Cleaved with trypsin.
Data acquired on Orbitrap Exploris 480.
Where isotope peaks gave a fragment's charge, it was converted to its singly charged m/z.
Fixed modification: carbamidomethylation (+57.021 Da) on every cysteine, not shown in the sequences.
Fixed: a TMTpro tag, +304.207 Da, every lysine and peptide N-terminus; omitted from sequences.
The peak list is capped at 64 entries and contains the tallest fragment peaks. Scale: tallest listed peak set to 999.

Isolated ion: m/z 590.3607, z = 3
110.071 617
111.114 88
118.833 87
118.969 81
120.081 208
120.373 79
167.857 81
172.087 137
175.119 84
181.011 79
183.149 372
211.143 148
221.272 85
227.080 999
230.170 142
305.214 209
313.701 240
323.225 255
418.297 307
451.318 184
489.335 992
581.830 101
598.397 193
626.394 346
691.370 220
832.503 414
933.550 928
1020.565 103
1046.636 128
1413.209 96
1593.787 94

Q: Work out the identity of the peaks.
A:
imm. H: 110.07
imm. F: 120.08
y1: 175.12
int PL-CO: 183.15
int PL: 211.14
cleaved tag: 305.21
b3++: 313.70
b1: 418.30
b2: 489.34
a3: 598.40
b3: 626.39
y8: 832.50
y9: 933.55
y10: 1046.64

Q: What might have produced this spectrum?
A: {"IAHPLTGGVILFAR": "99%"}

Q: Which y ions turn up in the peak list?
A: y1, y8, y9 and y10.

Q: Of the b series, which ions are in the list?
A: b1, b2 and b3.

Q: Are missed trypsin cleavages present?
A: Count: 0.

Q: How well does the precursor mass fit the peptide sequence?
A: Taking 590.3634 as the calculated m/z, the error equals -4.6 ppm.